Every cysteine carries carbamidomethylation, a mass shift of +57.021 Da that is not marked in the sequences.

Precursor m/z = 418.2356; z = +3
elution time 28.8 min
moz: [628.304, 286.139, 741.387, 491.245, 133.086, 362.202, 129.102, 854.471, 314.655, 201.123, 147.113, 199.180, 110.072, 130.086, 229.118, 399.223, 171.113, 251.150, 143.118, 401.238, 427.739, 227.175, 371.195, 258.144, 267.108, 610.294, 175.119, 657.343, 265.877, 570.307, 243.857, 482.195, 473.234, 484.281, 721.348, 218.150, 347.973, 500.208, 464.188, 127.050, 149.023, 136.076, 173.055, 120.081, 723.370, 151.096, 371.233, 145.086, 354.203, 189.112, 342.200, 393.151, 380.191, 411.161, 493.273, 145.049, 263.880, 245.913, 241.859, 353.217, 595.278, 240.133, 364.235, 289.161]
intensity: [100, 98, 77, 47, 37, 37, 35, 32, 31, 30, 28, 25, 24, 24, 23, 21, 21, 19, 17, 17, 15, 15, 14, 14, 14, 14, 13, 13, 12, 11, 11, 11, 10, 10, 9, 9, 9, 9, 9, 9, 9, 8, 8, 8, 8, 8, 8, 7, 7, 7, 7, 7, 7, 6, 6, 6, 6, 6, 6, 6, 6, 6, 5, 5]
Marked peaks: 147.113: y(1) +K; 218.150: y(2) +A; 362.202: y(4) +GS; 491.245: y(5) +E; 628.304: y(6) +H; 314.655: y(6)(2+); 741.387: y(7) +I; 371.195: y(7)(2+); 854.471: y(8) +L; 427.739: y(8)(2+); 484.281: y(9)(2+) +L; 570.307: y(11)(2+) +GD; 171.113: b(2) +LG; 286.139: b(3) +D; 399.223: b(4) +L; 129.102: y(1)-18; 130.086: y(1)-17; 201.123: y(2)-17; 473.234: y(5)-18; 610.294: y(6)-18; 723.370: y(7)-18; 143.118: a(2); 258.144: a(3); 173.055: internal GD; 199.180: internal LL-28; 227.175: internal LL; 229.118: internal DL; 251.150: internal IH; 267.108: internal HE; 342.200: internal DLL; 364.235: internal LIH; 380.191: internal IHE; 411.161: internal HEGS; 493.273: internal LIHE; 110.072: Imm-H
Match: LGDLLIHEGSAK (99%)
Modified residues: none | Molecular formula: C55H93N15O18 | Error: +2.1 ppm | Explained intensity: 76% | Cleavages seen: 10 of 11 | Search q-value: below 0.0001 | Order not fixed by the main ion series: G9-S10

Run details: Digest: trypsin. Spectra were acquired by HCD fragmentation; the instrument was Q Exactive.